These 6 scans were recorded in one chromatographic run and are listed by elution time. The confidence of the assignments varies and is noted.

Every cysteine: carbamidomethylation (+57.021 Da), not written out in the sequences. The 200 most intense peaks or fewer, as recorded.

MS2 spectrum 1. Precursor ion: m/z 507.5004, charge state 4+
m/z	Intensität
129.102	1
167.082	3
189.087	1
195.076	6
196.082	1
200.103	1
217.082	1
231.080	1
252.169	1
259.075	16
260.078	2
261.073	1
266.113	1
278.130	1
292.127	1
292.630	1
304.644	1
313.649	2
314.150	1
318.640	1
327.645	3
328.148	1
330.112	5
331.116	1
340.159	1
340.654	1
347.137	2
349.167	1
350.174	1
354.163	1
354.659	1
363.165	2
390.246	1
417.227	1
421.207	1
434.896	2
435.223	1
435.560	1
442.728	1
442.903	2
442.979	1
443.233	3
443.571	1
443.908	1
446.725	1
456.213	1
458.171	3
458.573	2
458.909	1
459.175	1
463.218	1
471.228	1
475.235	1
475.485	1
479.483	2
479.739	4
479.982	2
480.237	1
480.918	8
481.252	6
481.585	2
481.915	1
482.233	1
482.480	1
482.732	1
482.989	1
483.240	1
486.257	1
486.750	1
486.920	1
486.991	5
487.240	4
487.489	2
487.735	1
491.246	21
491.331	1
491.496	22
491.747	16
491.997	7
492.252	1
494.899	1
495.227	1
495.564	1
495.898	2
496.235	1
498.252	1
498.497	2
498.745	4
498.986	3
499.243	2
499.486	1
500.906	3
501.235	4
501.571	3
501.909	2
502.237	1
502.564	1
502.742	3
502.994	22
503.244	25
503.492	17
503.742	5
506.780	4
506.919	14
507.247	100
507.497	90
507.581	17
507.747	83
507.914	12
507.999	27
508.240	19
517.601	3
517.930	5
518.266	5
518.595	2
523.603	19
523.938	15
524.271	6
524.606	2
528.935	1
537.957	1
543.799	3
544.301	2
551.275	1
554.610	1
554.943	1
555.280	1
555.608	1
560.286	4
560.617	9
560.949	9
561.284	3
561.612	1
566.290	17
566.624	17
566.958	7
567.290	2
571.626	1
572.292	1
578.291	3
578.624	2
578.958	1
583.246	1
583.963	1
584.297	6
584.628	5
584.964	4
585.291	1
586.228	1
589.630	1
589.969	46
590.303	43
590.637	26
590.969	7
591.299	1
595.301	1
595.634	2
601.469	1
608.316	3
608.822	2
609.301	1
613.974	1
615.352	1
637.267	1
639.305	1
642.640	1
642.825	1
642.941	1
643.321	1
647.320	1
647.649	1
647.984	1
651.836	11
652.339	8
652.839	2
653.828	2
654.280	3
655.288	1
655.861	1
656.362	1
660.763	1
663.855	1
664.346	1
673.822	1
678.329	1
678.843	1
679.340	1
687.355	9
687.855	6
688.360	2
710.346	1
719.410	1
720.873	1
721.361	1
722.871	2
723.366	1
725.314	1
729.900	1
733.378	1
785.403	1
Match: QMAQQNPKMHNSEISKR
Conf.: weak
Interpreted peaks:
y4++: 252.169
int QNP: 340.159
y3: 390.246
y7++: 417.227
y15++++: 442.728
y11+++: 442.903
y15++++ isotope: 442.979
y11+++ isotope: 443.233
y11+++ 2nd isotope: 443.571
y11+++ 3rd isotope: 443.908
y16++++: 475.485
y12+++: 480.918
y12+++ isotope: 481.252
y12+++ 2nd isotope: 481.585
y12+++ 3rd isotope: 481.915
p-NH3++++: 503.244
p-NH3++++ isotope: 503.492
p-NH3++++ 2nd isotope: 503.742
y13+++: 523.603
y13+++ isotope: 523.938
y13+++ 2nd isotope: 524.271
y13+++ 3rd isotope: 524.606
y9++: 551.275
y14+++: 566.290
y14+++ isotope: 566.624
y14+++ 2nd isotope: 566.958
y14+++ 3rd isotope: 567.290
y15+++: 589.969
y15+++ isotope: 590.303
y15+++ 2nd isotope: 590.637
y15+++ 3rd isotope: 590.969
y5-NH3: 615.352
y11++: 663.855
y6: 719.410
y12++: 720.873

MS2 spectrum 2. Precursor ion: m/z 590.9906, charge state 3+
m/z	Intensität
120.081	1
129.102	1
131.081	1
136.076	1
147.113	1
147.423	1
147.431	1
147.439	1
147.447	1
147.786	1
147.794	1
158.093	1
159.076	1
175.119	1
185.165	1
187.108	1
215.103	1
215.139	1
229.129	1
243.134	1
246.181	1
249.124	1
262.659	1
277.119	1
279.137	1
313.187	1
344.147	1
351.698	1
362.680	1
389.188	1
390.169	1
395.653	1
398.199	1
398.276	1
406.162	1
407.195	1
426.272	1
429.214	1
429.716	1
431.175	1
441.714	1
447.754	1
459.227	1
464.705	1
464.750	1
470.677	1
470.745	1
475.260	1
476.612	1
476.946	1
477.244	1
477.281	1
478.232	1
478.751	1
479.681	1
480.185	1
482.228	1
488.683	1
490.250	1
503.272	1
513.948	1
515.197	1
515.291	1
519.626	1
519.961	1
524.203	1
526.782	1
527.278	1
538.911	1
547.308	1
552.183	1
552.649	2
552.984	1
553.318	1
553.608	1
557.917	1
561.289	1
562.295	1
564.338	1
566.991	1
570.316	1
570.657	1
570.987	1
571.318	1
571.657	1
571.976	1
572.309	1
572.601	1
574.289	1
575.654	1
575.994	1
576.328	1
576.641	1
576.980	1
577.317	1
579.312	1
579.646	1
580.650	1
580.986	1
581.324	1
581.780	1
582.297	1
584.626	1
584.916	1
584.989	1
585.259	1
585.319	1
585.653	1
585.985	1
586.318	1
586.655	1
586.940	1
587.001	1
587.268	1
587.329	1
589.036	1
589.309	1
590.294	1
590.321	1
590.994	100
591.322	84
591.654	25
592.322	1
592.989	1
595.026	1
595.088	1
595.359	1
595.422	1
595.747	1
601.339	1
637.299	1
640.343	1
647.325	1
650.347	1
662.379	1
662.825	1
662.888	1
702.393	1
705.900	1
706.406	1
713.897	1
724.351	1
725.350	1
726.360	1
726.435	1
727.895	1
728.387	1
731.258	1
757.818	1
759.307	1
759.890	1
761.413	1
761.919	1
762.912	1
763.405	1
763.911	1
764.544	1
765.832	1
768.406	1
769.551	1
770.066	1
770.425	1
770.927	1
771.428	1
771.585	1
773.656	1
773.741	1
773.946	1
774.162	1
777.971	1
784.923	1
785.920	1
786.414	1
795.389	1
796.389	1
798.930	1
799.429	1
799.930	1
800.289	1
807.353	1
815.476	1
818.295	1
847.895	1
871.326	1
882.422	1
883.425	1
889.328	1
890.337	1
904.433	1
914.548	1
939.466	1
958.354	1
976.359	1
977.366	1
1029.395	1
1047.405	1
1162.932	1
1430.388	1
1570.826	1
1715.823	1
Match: DVESGRGRVLLNSAAAR
Conf.: very strong
Calculated monoisotopic mass: 1769.9496 Da | Share of listed intensity explained: 49%
Interpreted peaks:
y1-NH3: 158.093
y1: 175.119
a2: 187.108
b2: 215.103
y2-NH3: 229.129
b3: 344.147
y7++: 351.698
b8++: 429.214
b8++ isotope: 429.716
b4: 431.175
y5: 475.260
y14+++: 476.612
y14+++ isotope: 476.946
y14+++ 2nd isotope: 477.281
b9++: 478.751
y15+++: 519.626
y15+++ isotope: 519.961
b10-NH3++: 526.782
b10-NH3++ isotope: 527.278
y16+++: 552.649
y16+++ isotope: 552.984
y16+++ 2nd isotope: 553.318
y11++: 564.338
p-H2O+++: 584.989
p-NH3+++: 585.319
p-NH3+++ isotope: 585.653
p-NH3+++ 2nd isotope: 585.985
p-NH3+++ 3rd isotope: 586.318
y6: 589.309
p+++: 590.994
b12-NH3++: 640.343
y13-NH3++: 662.379
y7: 702.393
y14-NH3++: 705.900
y14-NH3++ isotope: 706.406
b14++: 727.895
b15++: 763.405
b15++ isotope: 763.911
y15-NH3++: 770.425
y15-NH3++ isotope: 770.927
y15-NH3++ 2nd isotope: 771.428
b16++: 798.930
b16++ isotope: 799.429
b16++ 2nd isotope: 799.930
y8: 815.476
y9: 914.548
b9-NH3: 939.466

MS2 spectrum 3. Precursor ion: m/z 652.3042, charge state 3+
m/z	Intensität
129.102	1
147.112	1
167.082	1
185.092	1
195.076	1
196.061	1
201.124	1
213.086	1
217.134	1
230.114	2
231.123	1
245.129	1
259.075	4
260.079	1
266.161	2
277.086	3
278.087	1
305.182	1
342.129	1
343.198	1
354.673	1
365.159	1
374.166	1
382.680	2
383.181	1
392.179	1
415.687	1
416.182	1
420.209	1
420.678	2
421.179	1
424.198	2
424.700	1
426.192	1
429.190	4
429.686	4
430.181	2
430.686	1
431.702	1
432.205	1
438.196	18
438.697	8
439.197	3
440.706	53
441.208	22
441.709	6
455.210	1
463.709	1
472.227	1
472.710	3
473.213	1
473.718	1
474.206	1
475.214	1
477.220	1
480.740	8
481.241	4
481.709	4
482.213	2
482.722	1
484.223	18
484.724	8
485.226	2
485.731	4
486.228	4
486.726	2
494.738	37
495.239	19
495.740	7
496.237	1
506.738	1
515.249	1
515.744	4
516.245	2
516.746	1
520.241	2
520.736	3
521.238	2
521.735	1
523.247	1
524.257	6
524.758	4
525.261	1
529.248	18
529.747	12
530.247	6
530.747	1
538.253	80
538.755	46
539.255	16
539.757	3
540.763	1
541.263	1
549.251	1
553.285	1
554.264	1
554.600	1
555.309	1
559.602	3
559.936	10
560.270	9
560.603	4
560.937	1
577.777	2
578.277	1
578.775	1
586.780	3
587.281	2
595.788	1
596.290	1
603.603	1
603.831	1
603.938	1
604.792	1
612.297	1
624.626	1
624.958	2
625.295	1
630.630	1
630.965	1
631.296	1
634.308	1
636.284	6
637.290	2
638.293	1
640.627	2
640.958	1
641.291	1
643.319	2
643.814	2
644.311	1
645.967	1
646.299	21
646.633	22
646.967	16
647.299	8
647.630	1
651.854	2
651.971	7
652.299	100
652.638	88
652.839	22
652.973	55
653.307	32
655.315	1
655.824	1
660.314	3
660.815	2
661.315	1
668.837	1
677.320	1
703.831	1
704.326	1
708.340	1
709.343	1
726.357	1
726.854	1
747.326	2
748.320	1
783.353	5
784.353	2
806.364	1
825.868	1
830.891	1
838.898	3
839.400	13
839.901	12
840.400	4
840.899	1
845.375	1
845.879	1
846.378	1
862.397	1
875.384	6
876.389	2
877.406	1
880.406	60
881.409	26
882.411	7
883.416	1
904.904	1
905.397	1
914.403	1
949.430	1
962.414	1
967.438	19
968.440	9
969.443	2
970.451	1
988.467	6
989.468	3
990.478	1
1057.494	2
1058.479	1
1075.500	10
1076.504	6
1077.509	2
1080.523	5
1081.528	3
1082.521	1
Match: KHCGYTQLSPFSEDSAK
Conf.: very strong
Calculated monoisotopic mass: 1953.8891 Da | Share of listed intensity explained: 59%
Interpreted peaks:
y1-H2O: 129.102
y1: 147.112
int SP-H2O: 167.082
int SP: 185.092
y2-NH3: 201.124
int PF-CO: 217.134
int TQ: 230.114
int PF: 245.129
b2: 266.161
y3: 305.182
int TQL: 343.198
b6-H2O++: 365.159
b6++: 374.166
y7++: 392.179
y4: 420.209
b3: 426.192
b7-H2O++: 429.190
b7-NH3++: 429.686
y8-H2O++: 431.702
y8-H2O++ isotope: 432.205
b7++: 438.196
b7++ isotope: 438.697
b7++ 2nd isotope: 439.197
y8++: 440.706
y8++ isotope: 441.208
y8++ 2nd isotope: 441.709
y9++: 484.223
y9++ isotope: 484.724
y9++ 2nd isotope: 485.226
b8-NH3++: 486.228
b8-NH3++ isotope: 486.726
b8++: 494.738
b8++ isotope: 495.239
b8++ 2nd isotope: 495.740
b8++ 3rd isotope: 496.237
b9-H2O++: 529.248
b9-H2O++ isotope: 529.747
b9-H2O++ 2nd isotope: 530.247
b9-H2O++ 3rd isotope: 530.747
b9++: 538.253
b9++ isotope: 538.755
b9++ 2nd isotope: 539.255
b9++ 3rd isotope: 539.757
y5: 549.251
b10-H2O++: 577.777
b10-H2O++ isotope: 578.277
b10-H2O++ 2nd isotope: 578.775
b10++: 586.780
b10++ isotope: 587.281
y11-H2O++: 595.788
y11-H2O++ isotope: 596.290
y11++: 604.792
y6: 636.284
y6 isotope: 637.290
y6 2nd isotope: 638.293
p-H2O+++: 646.299
p-H2O+++ isotope: 646.633
p-H2O+++ 2nd isotope: 646.967
p-H2O+++ 3rd isotope: 647.299
y12++: 655.315
b11++: 660.314
b11++ isotope: 660.815
b11++ 2nd isotope: 661.315
b12++: 703.831
b6: 747.326
y7: 783.353
y7 isotope: 784.353
b14++: 825.868
y15++: 845.375
y15++ isotope: 845.879
y15++ 2nd isotope: 846.378
y8-H2O: 862.397
b7: 875.384
b7 isotope: 876.389
y8: 880.406
y8 isotope: 881.409
y8 2nd isotope: 882.411
y8 3rd isotope: 883.416
b16++: 904.904
y9-H2O: 949.430
y9: 967.438
y9 isotope: 968.440
y9 2nd isotope: 969.443
y9 3rd isotope: 970.451
b8: 988.467
b8 isotope: 989.468
b8 2nd isotope: 990.478
b9-H2O: 1057.494
b9-NH3: 1058.479
b9: 1075.500
b9 isotope: 1076.504
b9 2nd isotope: 1077.509
y10: 1080.523
y10 isotope: 1081.528

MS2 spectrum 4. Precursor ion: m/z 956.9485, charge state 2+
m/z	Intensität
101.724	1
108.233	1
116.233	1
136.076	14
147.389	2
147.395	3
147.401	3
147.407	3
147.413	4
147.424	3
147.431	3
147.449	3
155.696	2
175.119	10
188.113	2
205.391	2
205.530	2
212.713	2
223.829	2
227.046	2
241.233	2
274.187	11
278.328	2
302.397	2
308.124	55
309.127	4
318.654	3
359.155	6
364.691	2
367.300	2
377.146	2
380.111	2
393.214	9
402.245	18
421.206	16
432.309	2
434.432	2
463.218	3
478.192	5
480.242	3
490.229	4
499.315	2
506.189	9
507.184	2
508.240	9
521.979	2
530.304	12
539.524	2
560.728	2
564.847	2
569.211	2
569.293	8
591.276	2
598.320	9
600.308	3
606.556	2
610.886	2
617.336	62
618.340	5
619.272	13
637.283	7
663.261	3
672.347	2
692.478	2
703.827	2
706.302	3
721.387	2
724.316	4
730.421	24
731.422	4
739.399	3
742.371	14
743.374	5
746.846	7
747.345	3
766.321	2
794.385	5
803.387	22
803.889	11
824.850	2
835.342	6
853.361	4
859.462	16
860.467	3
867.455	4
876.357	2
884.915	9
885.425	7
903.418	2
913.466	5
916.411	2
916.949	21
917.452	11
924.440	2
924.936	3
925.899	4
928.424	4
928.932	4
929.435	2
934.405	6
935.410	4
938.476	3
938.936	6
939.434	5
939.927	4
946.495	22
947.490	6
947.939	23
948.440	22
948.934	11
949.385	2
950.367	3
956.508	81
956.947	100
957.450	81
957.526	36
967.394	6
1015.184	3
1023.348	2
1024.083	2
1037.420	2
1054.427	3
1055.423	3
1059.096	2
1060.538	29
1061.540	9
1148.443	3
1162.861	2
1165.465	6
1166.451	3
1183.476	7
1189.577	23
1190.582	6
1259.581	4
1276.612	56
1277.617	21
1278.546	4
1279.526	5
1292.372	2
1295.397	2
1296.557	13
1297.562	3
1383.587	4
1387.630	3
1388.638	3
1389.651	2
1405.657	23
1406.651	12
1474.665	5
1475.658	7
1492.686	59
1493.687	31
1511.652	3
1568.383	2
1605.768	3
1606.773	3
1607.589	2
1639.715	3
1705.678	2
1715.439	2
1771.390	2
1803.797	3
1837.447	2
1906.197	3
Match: SGYISESENSEISQQVR
Conf.: very strong
Calculated monoisotopic mass: 1911.8810 Da | Share of listed intensity explained: 70%
Interpreted peaks:
imm(Y): 136.076
y1: 175.119
y2: 274.187
b3: 308.124
b3 isotope: 309.127
a4: 393.214
y3: 402.245
b4: 421.206
a5: 480.242
b5-H2O: 490.229
b5: 508.240
y4: 530.304
y5-NH3: 600.308
y5: 617.336
y5 isotope: 618.340
b6-H2O: 619.272
b6: 637.283
b7-H2O: 706.302
b7: 724.316
y6: 730.421
y6 isotope: 731.422
y13++: 746.846
y13++ isotope: 747.345
y14-H2O++: 794.385
y14++: 803.387
y14++ isotope: 803.889
b8-H2O: 835.342
b8: 853.361
y7: 859.462
y7 isotope: 860.467
y15++: 884.915
y15++ isotope: 885.425
y8: 946.495
p-H2O++: 947.939
p-H2O++ isotope: 948.440
p-H2O++ 2nd isotope: 948.934
b9-H2O: 949.385
b9-NH3: 950.367
p++: 956.947
p++ isotope: 957.450
b9: 967.394
b10: 1054.427
b10 isotope: 1055.423
y9: 1060.538
y9 isotope: 1061.540
b11-H2O: 1165.465
b11-NH3: 1166.451
b11: 1183.476
y10: 1189.577
y10 isotope: 1190.582
y11-NH3: 1259.581
y11: 1276.612
y11 isotope: 1277.617
b12-H2O: 1278.546
b12-NH3: 1279.526
b12: 1296.557
b12 isotope: 1297.562
b13: 1383.587
y12-H2O: 1387.630
y12-H2O isotope: 1388.638
y12-H2O 2nd isotope: 1389.651
y12: 1405.657
y12 isotope: 1406.651
y13-H2O: 1474.665
y13-NH3: 1475.658
y13: 1492.686
y13 isotope: 1493.687
b14: 1511.652
y14: 1605.768
y14 isotope: 1606.773
b15: 1639.715

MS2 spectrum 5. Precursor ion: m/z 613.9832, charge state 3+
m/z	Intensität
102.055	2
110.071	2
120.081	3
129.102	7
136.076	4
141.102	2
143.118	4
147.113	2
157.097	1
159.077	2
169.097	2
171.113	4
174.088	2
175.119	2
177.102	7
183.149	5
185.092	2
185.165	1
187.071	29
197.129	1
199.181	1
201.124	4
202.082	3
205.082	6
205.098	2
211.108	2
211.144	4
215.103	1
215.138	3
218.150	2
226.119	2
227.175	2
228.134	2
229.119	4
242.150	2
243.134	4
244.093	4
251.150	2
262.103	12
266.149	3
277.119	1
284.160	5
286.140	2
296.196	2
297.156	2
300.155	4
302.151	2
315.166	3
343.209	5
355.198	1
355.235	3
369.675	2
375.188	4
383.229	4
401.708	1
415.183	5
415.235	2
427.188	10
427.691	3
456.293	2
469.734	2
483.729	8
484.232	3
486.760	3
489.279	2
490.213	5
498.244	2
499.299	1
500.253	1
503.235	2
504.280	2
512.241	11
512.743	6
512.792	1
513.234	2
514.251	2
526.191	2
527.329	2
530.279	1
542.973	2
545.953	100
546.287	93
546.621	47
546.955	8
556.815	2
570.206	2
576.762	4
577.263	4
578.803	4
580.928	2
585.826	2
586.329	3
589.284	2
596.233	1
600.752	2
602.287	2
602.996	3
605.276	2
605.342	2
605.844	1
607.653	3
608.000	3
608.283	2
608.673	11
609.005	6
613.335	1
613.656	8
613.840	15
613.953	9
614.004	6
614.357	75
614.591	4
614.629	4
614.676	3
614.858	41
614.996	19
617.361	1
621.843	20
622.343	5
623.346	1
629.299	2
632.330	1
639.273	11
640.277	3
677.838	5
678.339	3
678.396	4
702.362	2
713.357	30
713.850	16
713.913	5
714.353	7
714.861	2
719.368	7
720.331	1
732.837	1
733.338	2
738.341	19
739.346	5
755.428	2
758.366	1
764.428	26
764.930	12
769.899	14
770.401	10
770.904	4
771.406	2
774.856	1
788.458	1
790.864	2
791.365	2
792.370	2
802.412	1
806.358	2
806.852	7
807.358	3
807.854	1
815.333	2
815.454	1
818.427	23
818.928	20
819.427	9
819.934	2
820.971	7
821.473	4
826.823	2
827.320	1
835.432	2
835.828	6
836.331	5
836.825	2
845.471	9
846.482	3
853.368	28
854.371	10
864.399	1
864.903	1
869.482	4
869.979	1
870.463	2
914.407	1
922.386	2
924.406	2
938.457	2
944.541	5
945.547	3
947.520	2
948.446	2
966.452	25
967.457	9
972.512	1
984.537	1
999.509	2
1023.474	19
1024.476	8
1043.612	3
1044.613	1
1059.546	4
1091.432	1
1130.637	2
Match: GFPLADRPPSPTDNISR
Conf.: strong
Calculated monoisotopic mass: 1838.9275 Da | Share of listed intensity explained: 31%
Interpreted peaks:
imm(F): 120.081
y1: 175.119
a2: 177.102
b2: 205.098
b3: 302.151
y7++: 401.708
b4: 415.235
y4: 489.279
y15+++: 545.953
y15+++ isotope: 546.287
y15+++ 2nd isotope: 546.621
y15+++ 3rd isotope: 546.955
y12++: 677.838
y12++ isotope: 678.339
y13++: 713.357
y14++: 769.899
y14++ isotope: 770.401
y14++ 2nd isotope: 770.904
y14++ 3rd isotope: 771.406
y7: 802.412
y15++: 818.427
y15++ isotope: 818.928
y15++ 2nd isotope: 819.427
y15++ 3rd isotope: 819.934

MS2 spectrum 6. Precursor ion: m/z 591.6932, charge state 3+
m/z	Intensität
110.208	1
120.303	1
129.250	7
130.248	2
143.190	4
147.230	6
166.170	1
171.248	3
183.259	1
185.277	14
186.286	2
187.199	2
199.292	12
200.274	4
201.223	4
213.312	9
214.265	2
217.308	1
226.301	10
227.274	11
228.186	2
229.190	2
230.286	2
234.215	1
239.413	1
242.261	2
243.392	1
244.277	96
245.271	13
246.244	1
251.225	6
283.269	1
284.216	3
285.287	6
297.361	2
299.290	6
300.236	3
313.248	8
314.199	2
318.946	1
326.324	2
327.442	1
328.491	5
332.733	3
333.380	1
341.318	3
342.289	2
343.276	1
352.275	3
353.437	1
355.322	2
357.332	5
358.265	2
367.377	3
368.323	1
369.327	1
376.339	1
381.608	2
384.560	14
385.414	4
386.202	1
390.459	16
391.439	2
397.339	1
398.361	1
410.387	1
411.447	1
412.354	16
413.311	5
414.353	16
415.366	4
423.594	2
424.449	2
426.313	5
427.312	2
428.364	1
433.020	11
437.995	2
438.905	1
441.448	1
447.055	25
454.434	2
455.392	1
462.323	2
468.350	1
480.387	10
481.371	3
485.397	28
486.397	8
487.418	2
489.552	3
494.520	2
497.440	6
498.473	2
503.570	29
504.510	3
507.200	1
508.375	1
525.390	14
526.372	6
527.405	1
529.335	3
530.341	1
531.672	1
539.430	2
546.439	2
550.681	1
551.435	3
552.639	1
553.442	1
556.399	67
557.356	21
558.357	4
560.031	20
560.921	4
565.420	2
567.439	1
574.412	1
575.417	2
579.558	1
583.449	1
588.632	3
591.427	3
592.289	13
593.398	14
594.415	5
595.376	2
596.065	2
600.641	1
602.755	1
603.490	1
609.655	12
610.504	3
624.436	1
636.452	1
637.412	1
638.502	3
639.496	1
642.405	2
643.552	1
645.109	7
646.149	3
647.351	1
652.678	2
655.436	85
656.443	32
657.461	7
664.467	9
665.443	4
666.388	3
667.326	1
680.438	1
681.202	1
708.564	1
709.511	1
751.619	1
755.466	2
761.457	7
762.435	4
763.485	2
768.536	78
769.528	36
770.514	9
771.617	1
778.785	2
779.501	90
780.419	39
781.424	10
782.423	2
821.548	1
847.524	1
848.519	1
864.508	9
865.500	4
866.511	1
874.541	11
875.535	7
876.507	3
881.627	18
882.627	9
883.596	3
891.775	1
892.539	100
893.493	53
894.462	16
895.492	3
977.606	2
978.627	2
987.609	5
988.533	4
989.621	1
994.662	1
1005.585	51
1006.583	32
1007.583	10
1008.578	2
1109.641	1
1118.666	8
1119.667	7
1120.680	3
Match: IHTQLADIIIVAAGIPK
Conf.: weak
Interpreted peaks:
b6-NH3: 647.351
b9-NH3: 988.533
y10: 994.662
b9: 1005.585
b9 isotope: 1006.583
b9 2nd isotope: 1007.583
b9 3rd isotope: 1008.578
b10: 1118.666
b10 isotope: 1119.667
b10 2nd isotope: 1120.680

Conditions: Conditions of this sample: run type: standard. Method used for fragmentation: HCD. The peptides are synthetic standards.